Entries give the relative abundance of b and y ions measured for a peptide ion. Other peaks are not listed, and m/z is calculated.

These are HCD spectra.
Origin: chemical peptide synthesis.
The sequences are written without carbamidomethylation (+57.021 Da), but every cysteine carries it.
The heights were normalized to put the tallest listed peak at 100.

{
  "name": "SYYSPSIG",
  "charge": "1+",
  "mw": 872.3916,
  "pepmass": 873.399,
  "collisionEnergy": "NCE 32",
  "peak_list": [[189.123, 15.0, "y2"], [251.103, 54.0, "b2"], [276.155, 12.0, "y3"], [373.208, 100.0, "y4"], [414.166, 26.0, "b3"], [460.240, 18.0, "y5"], [501.198, 12.0, "b4"], [598.251, 2.0, "b5"], [685.283, 4.0, "b6"]]
}

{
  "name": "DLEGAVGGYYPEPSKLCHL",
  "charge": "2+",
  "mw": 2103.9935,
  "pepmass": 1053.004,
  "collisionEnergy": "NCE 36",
  "peak_list": [[229.118, 42.0, "b2"], [269.161, 37.0, "y2"], [358.161, 18.0, "b3"], [415.182, 42.0, "b4"], [429.191, 34.0, "y3"], [486.219, 58.0, "b5"], [540.779, 7.0, "y9²⁺"], [542.276, 18.0, "y4"], [585.288, 9.0, "b6"], [622.311, 4.0, "y10²⁺"], [642.309, 3.0, "b7"], [670.370, 17.0, "y5"], [699.331, 8.0, "b8"], [757.403, 6.0, "y6"], [760.864, 3.0, "y13²⁺"], [810.398, 2.0, "y14²⁺"], [854.455, 100.0, "y7"], [862.394, 5.0, "b9"], [983.498, 5.0, "y8"], [1080.551, 84.0, "y9"], [1243.614, 23.0, "y10"], [1406.677, 3.0, "y11"], [1463.699, 5.0, "y12"], [1520.720, 10.0, "y13"]]
}

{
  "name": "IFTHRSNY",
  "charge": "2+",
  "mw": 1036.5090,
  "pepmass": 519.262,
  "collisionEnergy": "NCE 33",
  "peak_list": [[182.081, 6.0, "y1"], [261.160, 16.0, "b2"], [338.662, 15.0, "y5²⁺"], [362.207, 2.0, "b3"], [389.186, 25.0, "y6²⁺"], [428.725, 5.0, "b7²⁺"], [462.720, 24.0, "y7²⁺"], [539.257, 14.0, "y4"], [655.367, 1.0, "b5"], [676.316, 36.0, "y5"], [777.364, 100.0, "y6"], [856.442, 2.0, "b7"], [924.432, 38.0, "y7"]]
}